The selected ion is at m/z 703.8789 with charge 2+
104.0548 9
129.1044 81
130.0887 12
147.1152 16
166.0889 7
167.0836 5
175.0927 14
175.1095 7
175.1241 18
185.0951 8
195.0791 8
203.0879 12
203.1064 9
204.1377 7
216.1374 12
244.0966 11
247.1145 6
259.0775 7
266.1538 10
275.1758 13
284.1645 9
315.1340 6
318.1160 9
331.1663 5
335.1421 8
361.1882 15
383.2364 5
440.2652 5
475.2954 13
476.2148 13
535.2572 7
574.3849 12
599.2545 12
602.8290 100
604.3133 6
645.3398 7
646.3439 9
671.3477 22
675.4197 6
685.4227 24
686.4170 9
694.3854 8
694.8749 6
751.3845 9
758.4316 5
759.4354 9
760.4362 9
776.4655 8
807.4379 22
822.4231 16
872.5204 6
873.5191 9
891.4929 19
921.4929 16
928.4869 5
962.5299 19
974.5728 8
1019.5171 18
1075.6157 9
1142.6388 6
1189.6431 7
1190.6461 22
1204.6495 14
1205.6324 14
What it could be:
* TTPSVVAFKDGER (confident)
Chemical formula: C61H99N17O21
Error: +16.4 ppm
Cleavages seen: 8 of 12
Taxon: Brochothrix thermosphacta
Order taken from the database: P3-V5, G11-E12
Peak identities: {"y11²⁺": 602.8290, "y1": 175.1241, "y8": 921.4929, "y7": 822.4231, "y3": 361.1882, "y11": 1204.6495, "y4": 476.2148, "int. PSV-H2O": 266.1538, "int. PSV": 284.1645, "b2": 203.1064, "y6": 751.3845, "b2-H2O": 185.0951, "a2": 175.1095, "y5": 604.3133, "parent-H2O²⁺": 694.8749, "int. PSVV": 383.2364}
Apparently also in the isolation window: MADQADTTVSIAGK, charge 2, m/z 704.35; its peaks: y1 147.1152, b2 203.0879, y2 204.1377, y3 275.1758, b3 318.1160, y5 475.2954, y8 776.4655, y9 891.4929, y10 962.5299

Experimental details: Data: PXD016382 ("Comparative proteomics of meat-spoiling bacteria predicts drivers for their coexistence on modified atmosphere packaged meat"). The sample: material: bacterial cells; medium: meat simulation medium; time: exponential growth phase. Protease used: trypsin. The measurements used Q Exactive HF-X as the mass spectrometer and HCD for fragmentation.